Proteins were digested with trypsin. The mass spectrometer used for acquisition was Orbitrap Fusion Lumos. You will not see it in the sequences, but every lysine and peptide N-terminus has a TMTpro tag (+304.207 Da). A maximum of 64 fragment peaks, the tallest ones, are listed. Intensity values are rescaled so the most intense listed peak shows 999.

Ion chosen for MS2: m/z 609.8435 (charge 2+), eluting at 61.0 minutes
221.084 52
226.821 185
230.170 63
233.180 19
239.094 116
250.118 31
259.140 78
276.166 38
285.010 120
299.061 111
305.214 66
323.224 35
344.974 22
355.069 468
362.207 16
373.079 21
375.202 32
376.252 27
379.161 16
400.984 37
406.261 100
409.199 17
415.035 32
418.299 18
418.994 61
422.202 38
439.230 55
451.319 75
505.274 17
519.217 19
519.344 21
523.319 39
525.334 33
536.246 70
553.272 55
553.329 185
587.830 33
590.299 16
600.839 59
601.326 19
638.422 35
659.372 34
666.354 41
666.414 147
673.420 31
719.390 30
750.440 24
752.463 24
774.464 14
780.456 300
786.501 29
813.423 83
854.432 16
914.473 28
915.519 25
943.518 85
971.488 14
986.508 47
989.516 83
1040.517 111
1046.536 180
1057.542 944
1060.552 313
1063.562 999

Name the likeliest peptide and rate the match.
TFLNYTR
Certainty: 99%

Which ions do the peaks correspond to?
259.140: y2-NH3; 276.166: y2; 305.214: whole tag; 375.202: internal FLN; 379.161: internal NYT; 406.261: b1; 422.202: y3-NH3; 439.230: y3; 525.334: a2; 536.246: y4-NH3; 553.272: y4; 553.329: b2; 600.839: parent-H2O++; 601.326: parent-NH3++; 638.422: a3; 666.354: y5; 666.414: b3; 752.463: a4; 780.456: b4; 813.423: y6; 915.519: a5; 943.518: b5